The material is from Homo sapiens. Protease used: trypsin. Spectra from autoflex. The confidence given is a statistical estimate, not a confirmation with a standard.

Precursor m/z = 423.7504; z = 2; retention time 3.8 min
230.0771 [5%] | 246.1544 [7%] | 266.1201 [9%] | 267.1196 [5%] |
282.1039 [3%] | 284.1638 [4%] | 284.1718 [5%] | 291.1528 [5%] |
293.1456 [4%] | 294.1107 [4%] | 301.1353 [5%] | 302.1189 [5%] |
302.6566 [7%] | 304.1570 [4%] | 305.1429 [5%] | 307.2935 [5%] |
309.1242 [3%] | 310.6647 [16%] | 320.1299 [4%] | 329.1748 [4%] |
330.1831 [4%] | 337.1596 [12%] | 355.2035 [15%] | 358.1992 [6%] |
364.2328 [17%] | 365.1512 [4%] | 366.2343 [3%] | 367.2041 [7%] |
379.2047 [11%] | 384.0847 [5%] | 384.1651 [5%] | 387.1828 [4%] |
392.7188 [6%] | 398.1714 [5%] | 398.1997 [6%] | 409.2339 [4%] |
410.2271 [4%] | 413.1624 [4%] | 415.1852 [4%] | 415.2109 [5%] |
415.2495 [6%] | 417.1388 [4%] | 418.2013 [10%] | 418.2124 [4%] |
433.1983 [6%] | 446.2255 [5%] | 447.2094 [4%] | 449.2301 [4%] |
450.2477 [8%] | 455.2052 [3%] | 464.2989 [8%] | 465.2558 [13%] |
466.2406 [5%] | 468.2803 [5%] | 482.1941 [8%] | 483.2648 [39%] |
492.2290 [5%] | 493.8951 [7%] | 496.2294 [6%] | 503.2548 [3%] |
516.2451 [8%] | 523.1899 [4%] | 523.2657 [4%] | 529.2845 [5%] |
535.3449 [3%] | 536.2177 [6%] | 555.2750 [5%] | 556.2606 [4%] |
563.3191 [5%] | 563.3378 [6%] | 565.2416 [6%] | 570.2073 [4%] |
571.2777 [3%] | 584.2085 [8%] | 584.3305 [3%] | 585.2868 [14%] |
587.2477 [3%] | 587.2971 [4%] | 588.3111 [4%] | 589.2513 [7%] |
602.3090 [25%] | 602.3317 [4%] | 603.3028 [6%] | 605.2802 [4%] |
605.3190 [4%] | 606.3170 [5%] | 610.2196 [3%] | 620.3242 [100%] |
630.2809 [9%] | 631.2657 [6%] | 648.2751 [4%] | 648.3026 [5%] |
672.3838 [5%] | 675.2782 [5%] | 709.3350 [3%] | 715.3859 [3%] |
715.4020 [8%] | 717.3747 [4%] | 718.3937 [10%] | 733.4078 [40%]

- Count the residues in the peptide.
  It has 7 residues.

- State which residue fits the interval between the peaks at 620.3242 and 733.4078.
  Difference 113.0836, in line with leucine or isoleucine (L/I) (residue mass 113.0841).

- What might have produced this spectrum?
    IIHQAHK	0.95

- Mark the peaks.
  y2 (284.1718), y5²⁺ (310.6647), int. HQA (337.1596), y3 (355.2035), b3 (364.2328), y6²⁺ (367.2041), int. IHQ (379.2047), int. IHQA (450.2477), y4-H2O (465.2558), y4-NH3 (466.2406), y4 (483.2648), b5 (563.3378), y5-NH3 (603.3028), y5 (620.3242), y6 (733.4078)

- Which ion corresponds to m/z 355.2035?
  Ion: y3. m/z: 355.2035. Corresponds to the last 3 residues (AHK), charge 1+.

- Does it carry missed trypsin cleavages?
  The peptide contains none.

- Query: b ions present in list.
  b3 and b5.